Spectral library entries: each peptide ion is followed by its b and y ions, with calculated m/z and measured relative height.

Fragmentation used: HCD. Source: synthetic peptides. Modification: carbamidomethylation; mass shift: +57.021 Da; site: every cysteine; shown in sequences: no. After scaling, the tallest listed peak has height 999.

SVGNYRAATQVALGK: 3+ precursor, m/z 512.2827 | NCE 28
147.113 20 y1
159.113 619 y3^2+
187.108 140 b2
204.134 60 y2
317.218 40 y3
388.255 40 y4
487.324 20 y5
589.338 30 y11^2+
646.359 40 y12^2+
666.357 40 b13^2+
674.870 999 y13^2+
724.404 20 y14^2+

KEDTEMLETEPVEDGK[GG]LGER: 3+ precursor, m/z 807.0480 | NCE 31
175.119 100 y1
361.183 180 y3
373.172 50 b3
474.267 150 y4
539.242 50 b9^2+
603.262 140 b5
607.312 769 y10^2+
716.405 60 y5
734.303 300 b6
773.426 500 y6
847.387 350 b7
888.453 529 y7
976.429 350 b8
1017.496 939 y8
1077.477 160 b9
1116.564 280 y9
1206.519 460 b10
1213.617 999 y10
1342.660 60 y11
1443.707 70 y12

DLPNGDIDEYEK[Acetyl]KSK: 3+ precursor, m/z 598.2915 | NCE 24
229.118 77 b2
612.262 22 b6
677.330 55 y11^2+
734.352 110 y12^2+
782.878 999 y13^2+
1068.521 11 y8

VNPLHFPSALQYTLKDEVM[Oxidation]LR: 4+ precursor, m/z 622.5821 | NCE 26
175.119 15 y1
214.119 250 b2
510.281 29 y8^2+
560.805 29 y9^2+
561.314 29 b5
593.982 59 y15^3+
642.337 132 y10^2+
688.691 118 y17^3+
706.366 88 y11^2+
708.383 15 b6
726.386 29 y18^3+
758.737 999 y19^3+
762.908 44 y12^2+
778.376 29 y6
796.751 147 y20^3+
798.427 15 y13^2+
841.943 44 y14^2+
890.469 191 y15^2+
964.003 88 y16^2+
1032.533 29 y17^2+

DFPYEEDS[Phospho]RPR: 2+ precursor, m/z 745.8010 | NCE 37
175.119 999 y1
263.103 370 b2
272.172 959 y2
428.273 220 y3
614.753 300 y9^2+
688.288 210 y10^2+

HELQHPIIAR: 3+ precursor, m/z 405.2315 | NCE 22
175.119 20 y1
246.156 20 y2
267.109 80 b2
285.192 999 y5^2+
323.159 250 b5^2+
353.722 60 y6^2+
359.240 190 y3
371.685 20 b6^2+
380.193 20 b3
428.227 40 b7^2+
472.324 80 y4
474.293 70 y8^2+
508.251 170 b4
538.814 100 y9^2+
569.377 290 y5
645.310 150 b5
706.436 10 y6

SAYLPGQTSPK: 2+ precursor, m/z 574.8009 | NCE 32
159.076 70 b2
244.166 40 y2
322.140 490 b3
331.198 40 y3
357.693 200 y7^2+
414.235 30 y8^2+
432.245 30 y4
435.224 30 b4
560.304 10 y5
617.325 50 y6
714.378 999 y7
827.462 130 y8
990.525 60 y9

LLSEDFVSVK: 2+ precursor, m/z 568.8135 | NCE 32
147.113 50 y1
227.175 220 b2
246.181 30 y2
314.207 20 b3
333.213 200 y3
432.282 60 y4
579.350 90 y5
694.377 130 y6
823.420 100 y7
910.452 999 y8
1023.536 140 y9

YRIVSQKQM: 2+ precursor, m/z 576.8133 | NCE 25
278.117 318 y2
406.212 91 y3
438.259 45 b7^2+
502.288 908 b8^2+
532.324 227 b4
619.356 91 b5
621.302 91 y5
747.415 318 b6
875.510 999 b7

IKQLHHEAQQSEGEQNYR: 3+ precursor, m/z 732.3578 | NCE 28
175.119 40 y1
242.186 200 b2
370.245 140 b3
379.227 50 b6^2+
443.748 110 b7^2+
452.225 60 y3
479.267 190 b8^2+
483.329 50 b4
543.296 480 b9^2+
555.744 70 y9^2+
580.284 240 y4
607.325 999 b10^2+
620.388 210 b5
650.841 380 b11^2+
709.326 140 y5
715.363 589 b12^2+
743.873 50 b13^2+
757.447 60 b6
766.348 989 y6
788.343 579 y13^2+
808.395 190 b14^2+
856.872 490 y14^2+
886.489 120 b7
895.390 490 y7
913.414 300 y15^2+
957.526 180 b8
977.444 699 y16^2+
982.422 729 y8
1085.585 130 b9
1110.481 360 y9
1238.540 40 y10
1309.577 50 y11

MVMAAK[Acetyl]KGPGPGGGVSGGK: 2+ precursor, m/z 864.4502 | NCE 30
231.116 340 b2
261.156 130 y3
348.188 280 y4
362.157 160 b3
433.194 160 b4
504.231 150 b5
561.299 50 y7
612.838 70 y14^2+
648.357 50 y15^2+
674.336 190 b6
683.875 120 y16^2+
715.373 250 y9
749.396 370 y17^2+
772.395 70 y10
798.930 50 y18^2+
802.431 40 b7
859.453 120 b8
869.448 440 y11
926.469 999 y12
1054.564 430 y13
1224.670 180 y14
1295.707 180 y15
1366.744 130 y16

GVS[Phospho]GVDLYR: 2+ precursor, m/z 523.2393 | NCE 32
157.097 150 b2
175.119 300 y1
324.096 120 b3
338.182 130 y2
451.266 350 y3
566.293 999 y4
665.362 260 y5
722.383 450 y6
889.382 180 y7